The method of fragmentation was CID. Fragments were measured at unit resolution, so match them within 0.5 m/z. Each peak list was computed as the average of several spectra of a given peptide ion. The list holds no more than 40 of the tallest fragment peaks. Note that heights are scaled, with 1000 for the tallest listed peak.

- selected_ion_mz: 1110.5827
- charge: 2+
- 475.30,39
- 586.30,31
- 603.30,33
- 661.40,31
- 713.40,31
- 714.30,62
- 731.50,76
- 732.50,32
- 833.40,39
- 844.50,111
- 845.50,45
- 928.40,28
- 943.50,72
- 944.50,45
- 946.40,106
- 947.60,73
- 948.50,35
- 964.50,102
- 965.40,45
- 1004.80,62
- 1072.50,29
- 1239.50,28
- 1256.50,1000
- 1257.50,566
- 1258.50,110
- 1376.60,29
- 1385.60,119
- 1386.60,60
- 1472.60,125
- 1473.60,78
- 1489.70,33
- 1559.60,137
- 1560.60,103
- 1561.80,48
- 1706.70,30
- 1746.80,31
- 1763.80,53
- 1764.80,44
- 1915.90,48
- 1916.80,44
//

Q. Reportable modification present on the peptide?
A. None.

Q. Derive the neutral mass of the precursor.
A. The neutral mass is 2219.151 Da, from (m/z − 1.00728) × 2.

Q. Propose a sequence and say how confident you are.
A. IVLMGFSSEPSEVIQQGITGK, probability 99%

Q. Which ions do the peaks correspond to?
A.
475.30 → y5
603.30 → y6
731.50 → y7
844.50 → y8
943.50 → y9
1072.50 → y10
1256.50 → y12
1385.60 → y13
1472.60 → y14
1559.60 → y15
1706.70 → y16
1763.80 → y17
661.40 → b6
964.50 → b9
1376.60 → b13
1489.70 → b14
1915.90 → b18
586.30 → y6-NH3
713.40 → y7-H2O
714.30 → y7-NH3
1239.50 → y12-NH3
1746.80 → y17-NH3
946.40 → b9-H2O
732.50 → y7 13C
845.50 → y8 13C
944.50 → y9 13C
947.60 → b9-H2O 13C
965.40 → b9 13C
1257.50 → y12 13C
1386.60 → y13 13C
1473.60 → y14 13C
1560.60 → y15 13C
1764.80 → y17 13C
1916.80 → b18 13C

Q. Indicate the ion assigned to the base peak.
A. The peak at m/z 1256.50 belongs to y12, i.e. the last 12 residues (PSEVIQQGITGK), charge 1+.

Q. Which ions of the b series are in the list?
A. b6, b9, b13, b14 and b18.

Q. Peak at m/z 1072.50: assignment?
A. The ion y10 accounts for m/z 1072.50: the last 10 residues (EVIQQGITGK), charge 1+.